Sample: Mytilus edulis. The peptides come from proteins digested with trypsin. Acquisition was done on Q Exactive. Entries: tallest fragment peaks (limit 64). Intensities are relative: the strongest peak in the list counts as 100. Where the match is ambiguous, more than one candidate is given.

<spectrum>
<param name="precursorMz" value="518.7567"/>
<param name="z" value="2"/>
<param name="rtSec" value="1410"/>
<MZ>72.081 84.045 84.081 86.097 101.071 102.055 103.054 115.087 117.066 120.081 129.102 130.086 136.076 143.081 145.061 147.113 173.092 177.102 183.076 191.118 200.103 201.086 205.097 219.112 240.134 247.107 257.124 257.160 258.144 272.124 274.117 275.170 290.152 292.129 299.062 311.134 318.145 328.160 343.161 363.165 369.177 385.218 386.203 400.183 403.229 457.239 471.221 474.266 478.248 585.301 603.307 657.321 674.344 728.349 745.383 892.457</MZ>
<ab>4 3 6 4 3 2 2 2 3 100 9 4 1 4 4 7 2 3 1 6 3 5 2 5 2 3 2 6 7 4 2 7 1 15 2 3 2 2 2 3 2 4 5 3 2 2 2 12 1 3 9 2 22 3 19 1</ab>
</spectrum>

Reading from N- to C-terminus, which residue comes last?
Lysine, written K.

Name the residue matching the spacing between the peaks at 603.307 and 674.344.
The spacing of 71.037 matches alanine (A), whose residue mass is 71.037.

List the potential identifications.
SGFAAEAQQK (very strong)

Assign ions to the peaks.
147.113 y(1), 275.170 y(2), 403.229 y(3), 474.266 y(4), 603.307 y(5), 674.344 y(6), 745.383 y(7), 892.457 y(8), 145.061 b(2), 292.129 b(3), 363.165 b(4), 129.102 y(1)-H2O, 130.086 y(1)-NH3, 257.160 y(2)-H2O, 258.144 y(2)-NH3, 385.218 y(3)-H2O, 386.203 y(3)-NH3, 457.239 y(4)-NH3, 585.301 y(5)-H2O, 657.321 y(6)-NH3, 728.349 y(7)-NH3, 274.117 b(3)-H2O, 117.066 a(2), 115.087 int. AA-CO, 143.081 int. AA, 173.092 int. AE-CO, 177.102 int. GF-CO, 183.076 int. AE-H2O, 191.118 int. FA-CO, 200.103 int. AQ, 201.086 int. AE, 205.097 int. GF, 219.112 int. FA, 257.124 int. QQ, 272.124 int. AAE, 290.152 int. FAA, 328.160 int. AQQ, 343.161 int. AAEA, 400.183 int. AEAQ, 84.045 imm E-H2O, 84.081 imm K-NH3, 101.071 imm Q, 102.055 imm E, 120.081 imm F

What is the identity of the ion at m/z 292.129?
Assignment for m/z 292.129: b(3), i.e. the first 3 residues (SGF), charge 1+.

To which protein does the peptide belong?
Transgelin (MEDL_38636, A0A8S3T4M4), residues 8 to 17.

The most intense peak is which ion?
The identity of the m/z 120.081 peak is imm F: the immonium ion of phenylalanine.

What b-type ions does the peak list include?
b2, b3 and b4.